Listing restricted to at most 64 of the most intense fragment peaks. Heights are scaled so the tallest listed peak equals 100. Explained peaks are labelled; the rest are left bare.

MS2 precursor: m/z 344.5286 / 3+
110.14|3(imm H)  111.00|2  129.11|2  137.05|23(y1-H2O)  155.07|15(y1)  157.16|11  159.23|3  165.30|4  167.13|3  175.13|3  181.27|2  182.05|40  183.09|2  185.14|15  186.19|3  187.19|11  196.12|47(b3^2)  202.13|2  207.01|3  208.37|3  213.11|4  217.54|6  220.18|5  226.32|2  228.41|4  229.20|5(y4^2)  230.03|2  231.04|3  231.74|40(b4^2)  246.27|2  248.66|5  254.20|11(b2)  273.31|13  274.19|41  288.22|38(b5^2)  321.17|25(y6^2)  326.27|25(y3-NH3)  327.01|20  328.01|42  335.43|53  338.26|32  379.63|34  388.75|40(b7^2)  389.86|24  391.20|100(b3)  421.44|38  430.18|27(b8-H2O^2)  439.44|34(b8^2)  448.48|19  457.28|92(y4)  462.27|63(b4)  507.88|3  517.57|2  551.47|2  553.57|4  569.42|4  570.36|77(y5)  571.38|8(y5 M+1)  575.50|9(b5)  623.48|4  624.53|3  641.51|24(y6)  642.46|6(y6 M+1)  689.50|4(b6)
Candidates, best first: {"R(+10.01)SHALNSTK(+8.01)": 0.99}
Molecular formula: C29[13C]12H72N10[15N]6O14; Monoisotopic mass: 1030.5639 Da; Mass error: +0.1 ppm; Precursor neutral mass: 1030.564 Da

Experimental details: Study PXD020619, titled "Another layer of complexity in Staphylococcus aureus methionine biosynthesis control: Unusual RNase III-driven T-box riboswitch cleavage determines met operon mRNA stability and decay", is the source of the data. Organism: Staphylococcus aureus subsp. aureus str. Newman. Sample conditions: strain: Newman; material: cells; medium: chemically defined medium without methionine; treatment: methionine addition after methionine deprivation; dose: 10 mM methionine. Digestion protease: trypsin. Fragments were measured at unit resolution, so match them within 0.5 m/z.